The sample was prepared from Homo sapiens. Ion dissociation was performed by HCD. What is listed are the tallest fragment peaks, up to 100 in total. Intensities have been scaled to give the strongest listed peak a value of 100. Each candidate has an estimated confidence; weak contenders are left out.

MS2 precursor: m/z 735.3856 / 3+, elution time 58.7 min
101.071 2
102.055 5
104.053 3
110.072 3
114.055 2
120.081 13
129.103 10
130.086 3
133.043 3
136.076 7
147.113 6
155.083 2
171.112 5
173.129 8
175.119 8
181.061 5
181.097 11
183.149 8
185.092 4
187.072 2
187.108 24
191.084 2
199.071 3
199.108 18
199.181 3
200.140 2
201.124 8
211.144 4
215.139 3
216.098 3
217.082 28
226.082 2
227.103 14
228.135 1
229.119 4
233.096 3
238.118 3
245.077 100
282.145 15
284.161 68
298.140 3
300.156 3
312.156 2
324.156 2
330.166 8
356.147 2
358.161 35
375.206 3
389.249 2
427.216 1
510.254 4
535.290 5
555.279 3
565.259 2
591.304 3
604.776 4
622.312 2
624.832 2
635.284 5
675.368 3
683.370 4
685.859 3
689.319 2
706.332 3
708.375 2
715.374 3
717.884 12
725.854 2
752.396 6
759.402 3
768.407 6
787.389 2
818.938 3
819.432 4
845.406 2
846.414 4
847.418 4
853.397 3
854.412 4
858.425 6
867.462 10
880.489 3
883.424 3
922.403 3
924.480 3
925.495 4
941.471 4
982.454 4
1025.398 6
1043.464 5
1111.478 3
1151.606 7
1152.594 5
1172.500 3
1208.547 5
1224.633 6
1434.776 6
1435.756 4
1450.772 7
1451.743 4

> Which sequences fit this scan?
{"DEILPTTPISEQKGGKPEPPA": "99%"}

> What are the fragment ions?
- y2, 187.108
- y3, 284.161
- y5, 510.254
- y8, 752.396
- y9, 880.489
- y12, 1224.633
- y14++, 717.884
- y15++, 768.407
- y16++, 818.938
- b2, 245.077
- b3, 358.161
- y15-H2O++, 759.402
- a2, 217.082
- a3, 330.166
- internal PT-CO, 171.112
- internal IS-CO, 173.129
- internal PT-H2O, 181.097
- internal LP-CO, 183.149
- internal PT, 199.108
- internal IS, 201.124
- internal LP, 211.144
- internal PE, 227.103
- internal PTT-H2O, 282.145
- internal PTT, 300.156
- internal PEP, 324.156
- internal PISE, 427.216
- internal PISEQ, 555.279
- internal PISEQK, 683.370
- immonium Q, 101.071
- immonium E, 102.055
- y16++ isotope, 819.432

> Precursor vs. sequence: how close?
Calculated m/z: 735.3864; error: -1.0 ppm.

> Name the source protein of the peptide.
Small ribosomal subunit protein uS3 (RPS3, P23396), residues 215 to 235.